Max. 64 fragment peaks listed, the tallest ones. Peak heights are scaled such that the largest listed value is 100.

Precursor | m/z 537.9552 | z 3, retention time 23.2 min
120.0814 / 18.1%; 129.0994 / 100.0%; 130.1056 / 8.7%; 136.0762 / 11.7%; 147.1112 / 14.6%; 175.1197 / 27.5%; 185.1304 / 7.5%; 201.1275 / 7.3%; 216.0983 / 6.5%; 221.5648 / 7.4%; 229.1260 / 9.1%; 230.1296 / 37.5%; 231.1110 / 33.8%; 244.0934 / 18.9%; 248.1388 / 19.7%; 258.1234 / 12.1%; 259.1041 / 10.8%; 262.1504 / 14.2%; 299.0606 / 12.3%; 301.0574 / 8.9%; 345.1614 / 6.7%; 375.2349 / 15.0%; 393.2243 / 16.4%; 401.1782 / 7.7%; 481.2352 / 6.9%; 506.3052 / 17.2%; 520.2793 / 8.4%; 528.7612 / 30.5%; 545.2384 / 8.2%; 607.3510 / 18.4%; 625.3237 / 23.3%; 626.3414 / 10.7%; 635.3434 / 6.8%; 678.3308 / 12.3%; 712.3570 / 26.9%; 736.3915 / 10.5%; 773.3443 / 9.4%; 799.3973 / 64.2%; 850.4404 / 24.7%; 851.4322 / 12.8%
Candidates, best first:
* VKDQYKNETLFAR 99%
Modifications: none
Theoretical neutral mass: 1610.8417 Da
Share of listed intensity explained: 22%
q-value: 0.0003
Protein's organism: Streptococcus pneumoniae
Measured neutral mass: 1610.844 Da
Stretches of unproven order: V1-D3, Q4-K6, F11-A12
Fragment annotation:
120.0814 / 18.1% = imm(F); 129.0994 / 100.0% = none; 130.1056 / 8.7% = none; 136.0762 / 11.7% = imm(Y); 147.1112 / 14.6% = none; 175.1197 / 27.5% = y1+; 185.1304 / 7.5% = none; 201.1275 / 7.3% = none; 216.0983 / 6.5% = none; 221.5648 / 7.4% = none; 229.1260 / 9.1% = y2-NH3+; 230.1296 / 37.5% = none; 231.1110 / 33.8% = none; 244.0934 / 18.9% = none; 248.1388 / 19.7% = none; 258.1234 / 12.1% = none; 259.1041 / 10.8% = none; 262.1504 / 14.2% = none; 299.0606 / 12.3% = none; 301.0574 / 8.9% = none; 345.1614 / 6.7% = none; 375.2349 / 15.0% = none; 393.2243 / 16.4% = y3+; 401.1782 / 7.7% = none; 481.2352 / 6.9% = none; 506.3052 / 17.2% = y4+; 520.2793 / 8.4% = none; 528.7612 / 30.5% = none; 545.2384 / 8.2% = none; 607.3510 / 18.4% = y5+; 625.3237 / 23.3% = none; 626.3414 / 10.7% = none; 635.3434 / 6.8% = y10++; 678.3308 / 12.3% = none; 712.3570 / 26.9% = none; 736.3915 / 10.5% = y6+; 773.3443 / 9.4% = none; 799.3973 / 64.2% = none; 850.4404 / 24.7% = y7+; 851.4322 / 12.8% = none

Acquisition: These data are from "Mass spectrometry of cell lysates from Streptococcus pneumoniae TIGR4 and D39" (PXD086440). Species in the dataset: Streptococcus pneumoniae TIGR4 and Streptococcus pneumoniae D39. Proteolysis: trypsin. Instrument of acquisition: Q Exactive HF.